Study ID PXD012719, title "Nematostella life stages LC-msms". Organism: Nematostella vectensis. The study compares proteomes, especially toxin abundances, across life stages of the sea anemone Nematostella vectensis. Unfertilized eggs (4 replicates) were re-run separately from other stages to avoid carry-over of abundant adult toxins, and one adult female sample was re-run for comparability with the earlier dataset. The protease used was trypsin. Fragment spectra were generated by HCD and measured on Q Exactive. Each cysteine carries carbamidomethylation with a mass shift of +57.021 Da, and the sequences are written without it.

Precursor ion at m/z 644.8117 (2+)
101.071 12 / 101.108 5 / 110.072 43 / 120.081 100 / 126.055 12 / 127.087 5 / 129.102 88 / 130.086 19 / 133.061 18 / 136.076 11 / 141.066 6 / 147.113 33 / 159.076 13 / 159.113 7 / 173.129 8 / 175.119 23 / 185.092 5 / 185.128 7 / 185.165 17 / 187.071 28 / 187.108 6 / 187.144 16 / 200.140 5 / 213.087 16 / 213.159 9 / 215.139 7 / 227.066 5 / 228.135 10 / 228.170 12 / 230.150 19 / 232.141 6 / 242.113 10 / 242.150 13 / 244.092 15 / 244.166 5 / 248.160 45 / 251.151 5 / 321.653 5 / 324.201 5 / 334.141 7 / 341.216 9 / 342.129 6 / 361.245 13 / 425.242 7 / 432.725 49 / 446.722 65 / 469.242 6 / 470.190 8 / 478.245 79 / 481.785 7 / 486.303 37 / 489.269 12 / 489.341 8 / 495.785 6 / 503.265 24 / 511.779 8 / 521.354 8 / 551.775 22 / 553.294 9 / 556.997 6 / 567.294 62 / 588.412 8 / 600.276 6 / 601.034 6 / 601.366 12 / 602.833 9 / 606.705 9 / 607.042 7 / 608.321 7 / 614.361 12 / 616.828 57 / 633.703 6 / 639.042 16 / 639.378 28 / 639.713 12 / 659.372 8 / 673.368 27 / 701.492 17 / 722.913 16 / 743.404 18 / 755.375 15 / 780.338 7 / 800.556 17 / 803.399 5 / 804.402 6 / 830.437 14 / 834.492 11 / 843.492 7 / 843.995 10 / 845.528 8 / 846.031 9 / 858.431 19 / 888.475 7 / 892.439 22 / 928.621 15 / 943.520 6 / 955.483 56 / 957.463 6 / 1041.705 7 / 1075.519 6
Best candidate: GEFPDEQPTIR [near certain, 99%]
Modified residues: none | Chemical formula: C56H85N15O20 | Theoretical neutral mass: 1287.6095 Da | Precursor mass error: -0.5 ppm | Share of listed intensity explained: 27% | Bonds covered: 7 of 10 | From protein: Group XV phospholipase A2 (NEMVEDRAFT_v1g192479, A7SQQ2) | Residues the ladder does not order: G1-E2, P8-I10
Fragment annotation:
* 101.071 = imm(Q)
* 120.081 = imm(F)
* 159.076 = a2
* 175.119 = y1
* 187.071 = b2
* 334.141 = b3
* 342.129 = int(PDE)
* 469.242 = y8-H2O 2+
* 470.190 = int(PDEQ)
* 478.245 = y8 2+
* 486.303 = y4
* 551.775 = y9 2+
* 614.361 = y5
* 743.404 = y6
* 858.431 = y7
* 955.483 = y8
Likely also present: DQQNRLHLQVIVKITK (3+), giving y1 147.113, b2 244.092, y2 248.160, y3 361.245, y4 489.341, y5 588.412, y6 701.492, b6 755.375, y7 800.556, b7 892.439, y8 928.621, y9 1041.705